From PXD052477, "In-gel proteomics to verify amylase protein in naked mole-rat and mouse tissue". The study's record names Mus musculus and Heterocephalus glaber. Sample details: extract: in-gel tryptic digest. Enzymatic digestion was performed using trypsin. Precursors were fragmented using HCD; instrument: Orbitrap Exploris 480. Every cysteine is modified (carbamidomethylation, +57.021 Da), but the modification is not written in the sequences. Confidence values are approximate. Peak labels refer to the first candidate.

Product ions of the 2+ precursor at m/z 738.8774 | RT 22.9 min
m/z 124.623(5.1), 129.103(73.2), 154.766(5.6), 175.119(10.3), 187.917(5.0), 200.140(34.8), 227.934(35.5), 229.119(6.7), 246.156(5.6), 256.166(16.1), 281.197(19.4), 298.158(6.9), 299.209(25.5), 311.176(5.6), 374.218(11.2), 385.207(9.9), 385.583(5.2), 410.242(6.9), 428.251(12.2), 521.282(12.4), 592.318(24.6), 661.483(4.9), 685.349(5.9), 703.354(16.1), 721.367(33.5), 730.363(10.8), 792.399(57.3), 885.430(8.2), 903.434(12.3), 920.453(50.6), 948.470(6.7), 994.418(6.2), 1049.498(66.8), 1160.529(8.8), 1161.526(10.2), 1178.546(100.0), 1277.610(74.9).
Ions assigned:
ion	m/z
y1 +R	175.119
y2 +A	246.156
y3 +Q	374.218
y4 +F	521.282
y5 +A	592.318
y6 +E	721.367
y7 +A	792.399
y8 +Q	920.453
y9 +E	1049.498
y10 +E	1178.546
y11 +V	1277.610
y12^2 +K	703.354
b2 +AK	200.140
b3 +V	299.209
b4 +E	428.251
b6 +EQ	685.349
b8 +AE	885.430
y8-NH3	903.434
y10-H2O	1160.529
y10-NH3	1161.526
b3-H2O	281.197
b4-H2O	410.242
parent-NH3^2	730.363
internal VE	229.119
Top hit: AKVEEQAEAFQAR, 99%
Precursor error: +2.3 ppm
Matched intensity: 77%
Backbone bonds with an ion: 12 of 12
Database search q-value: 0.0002
Species: Heterocephalus glaber
Precursor neutral mass: 1475.740 Da
Stretches of unproven order: none